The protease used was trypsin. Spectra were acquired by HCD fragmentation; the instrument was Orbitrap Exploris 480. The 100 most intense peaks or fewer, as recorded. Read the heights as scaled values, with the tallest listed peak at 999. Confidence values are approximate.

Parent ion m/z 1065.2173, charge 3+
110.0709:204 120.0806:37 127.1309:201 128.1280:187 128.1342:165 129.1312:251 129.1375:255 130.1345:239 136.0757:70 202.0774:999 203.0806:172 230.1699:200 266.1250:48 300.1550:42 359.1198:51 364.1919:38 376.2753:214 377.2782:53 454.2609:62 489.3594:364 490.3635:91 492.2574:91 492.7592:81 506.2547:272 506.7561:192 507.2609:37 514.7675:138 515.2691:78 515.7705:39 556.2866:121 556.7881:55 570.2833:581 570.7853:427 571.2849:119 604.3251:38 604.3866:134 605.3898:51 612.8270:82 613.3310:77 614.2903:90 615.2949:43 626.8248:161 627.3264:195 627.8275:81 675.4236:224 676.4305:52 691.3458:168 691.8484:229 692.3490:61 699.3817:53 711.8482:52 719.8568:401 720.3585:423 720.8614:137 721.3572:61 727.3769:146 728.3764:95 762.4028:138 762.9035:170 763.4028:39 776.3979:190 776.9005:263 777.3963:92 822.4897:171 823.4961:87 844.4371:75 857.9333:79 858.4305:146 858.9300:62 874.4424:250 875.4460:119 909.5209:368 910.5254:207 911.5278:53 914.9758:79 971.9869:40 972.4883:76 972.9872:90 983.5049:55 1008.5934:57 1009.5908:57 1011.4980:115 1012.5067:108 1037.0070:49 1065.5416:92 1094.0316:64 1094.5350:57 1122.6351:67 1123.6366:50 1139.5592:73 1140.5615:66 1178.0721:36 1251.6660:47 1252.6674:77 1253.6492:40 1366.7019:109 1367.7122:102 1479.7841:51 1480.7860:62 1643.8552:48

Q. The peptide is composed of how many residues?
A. 23 residues long.

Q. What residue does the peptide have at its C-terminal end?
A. K, that is, lysine.

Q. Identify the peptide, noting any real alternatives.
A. (tmt)-SHC(cam)IFHQIEGLYIDENVSFADLK(tmt) (prob. 99%)

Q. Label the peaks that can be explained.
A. 110.0709 Imm-H, 120.0806 Imm-F, 127.1309 reporter ion, 128.1280 reporter ion, 128.1342 reporter ion, 129.1312 reporter ion, 129.1375 reporter ion, 130.1345 reporter ion, 136.0757 Imm-Y, 230.1699 whole tag, 266.1250 int. HQ, 300.1550 int. IEG, 359.1198 int. DEN, 364.1919 b4++, 376.2753 y1+, 377.2782 y1+ isotope, 454.2609 b2+, 489.3594 y2+, 490.3635 y2+ isotope, 506.2547 b6++, 506.7561 b6++ isotope, 507.2609 b6++ 2nd isotope, 570.2833 b7++, 570.7853 b7++ isotope, 571.2849 b7++ 2nd isotope, 604.3866 y3+, 605.3898 y3+ isotope, 614.2903 b3+, 615.2949 b3+ isotope, 626.8248 b8++, 627.3264 b8++ isotope, 627.8275 b8++ 2nd isotope, 675.4236 y4+, 676.4305 y4+ isotope, 691.3458 b9++, 691.8484 b9++ isotope, 692.3490 b9++ 2nd isotope, 699.3817 a4+, 719.8568 b10++, 720.3585 b10++ isotope, 720.8614 b10++ 2nd isotope, 721.3572 b10++ 3rd isotope, 727.3769 b4+, 728.3764 b4+ isotope, 776.3979 b11++, 776.9005 b11++ isotope, 777.3963 b11++ 2nd isotope, 822.4897 y5+, 823.4961 y5+ isotope, 857.9333 b12++, 858.4305 b12++ isotope, 858.9300 b12++ 2nd isotope, 874.4424 b5+, 875.4460 b5+ isotope, 909.5209 y6+, 910.5254 y6+ isotope, 911.5278 y6+ 2nd isotope, 971.9869 b14++, 972.4883 b14++ isotope, 972.9872 b14++ 2nd isotope, 983.5049 a6+, 1008.5934 y7+, 1009.5908 y7+ isotope, 1011.4980 b6+, 1012.5067 b6+ isotope, 1122.6351 y8+, 1123.6366 y8+ isotope, 1139.5592 b7+, 1140.5615 b7+ isotope, 1178.0721 b18-NH3++, 1251.6660 y9+, 1366.7019 y10+, 1367.7122 y10+ isotope, 1479.7841 y11+, 1480.7860 y11+ isotope

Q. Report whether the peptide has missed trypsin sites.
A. None present.

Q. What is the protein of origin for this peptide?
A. Phenylalanine--tRNA ligase alpha subunit (pheS, A0AAD0YZD0, Chryseobacterium indologenes), residues 199 to 221; number of other genes with the same peptide: 1.